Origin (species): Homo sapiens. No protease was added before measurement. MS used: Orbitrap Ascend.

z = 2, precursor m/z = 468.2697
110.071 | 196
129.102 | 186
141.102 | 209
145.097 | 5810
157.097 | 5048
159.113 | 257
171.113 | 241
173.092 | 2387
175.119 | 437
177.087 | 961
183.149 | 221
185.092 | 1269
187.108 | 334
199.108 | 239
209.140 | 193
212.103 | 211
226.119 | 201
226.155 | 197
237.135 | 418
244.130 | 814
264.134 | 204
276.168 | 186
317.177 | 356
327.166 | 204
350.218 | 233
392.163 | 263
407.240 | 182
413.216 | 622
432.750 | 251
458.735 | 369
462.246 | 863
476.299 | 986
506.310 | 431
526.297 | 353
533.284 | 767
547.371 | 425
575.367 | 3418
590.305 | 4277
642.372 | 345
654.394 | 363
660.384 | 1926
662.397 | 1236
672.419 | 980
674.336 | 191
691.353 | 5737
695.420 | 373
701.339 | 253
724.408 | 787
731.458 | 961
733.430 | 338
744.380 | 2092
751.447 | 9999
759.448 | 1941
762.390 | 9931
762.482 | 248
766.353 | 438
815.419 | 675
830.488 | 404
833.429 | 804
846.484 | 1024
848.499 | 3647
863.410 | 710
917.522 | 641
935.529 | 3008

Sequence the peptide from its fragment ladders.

Precursor at m/z 468.2697 and 2+, hence neutral mass 934.525 Da.

y ions read from the C-terminal end; the starting point is water plus a proton (19.018):
y2 177.087: +158.069 = a gap, perhaps A + S, or G + T
y4 413.216: +236.129 = a gap, perhaps H + V
y5 526.297: +113.081 = L/I
y6 654.394: +128.097 = K
y7 751.447: +97.053 = P
y8 848.499: +97.052 = P
Delta (MH+ - last y): 87.03 = S

From a start of one proton (1.007), the b ions read from the N-terminal end:
b2 185.092: +184.085 = a gap, perhaps P + S
b(n) 660.384: +475.292 = a gap, not read here
b(n) 759.448: +99.064 = V
b(n) 846.484: +87.036 = S
Gap between the last b ion and the whole peptide (MH+, less water): 71.04 = A

Joining the ladders at b 660.384 and y 413.216: 137.06 = H

matched_peptide = SPPKIHVSA; calculated_mass = 934.524 Da. The steps do not tell L from I, so the letters chosen there are not shown by the ladders.

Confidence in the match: secure, 99%
What each peak is: imm H 110.071, a2 157.097, y2 177.087, b2 185.092, b3-H2O 264.134, internal IHV 350.218, y4 413.216, internal PKIH 476.299, y5 526.297, internal PKIHV 575.367, b6-H2O 642.372, y6 654.394, b6 660.384, internal PKIHVS 662.397, internal PPKIHV 672.419, a7 731.458, y7-H2O 733.430, y7 751.447, b7 759.448, y8-H2O 830.488, b8 846.484, y8 848.499, precursor 935.529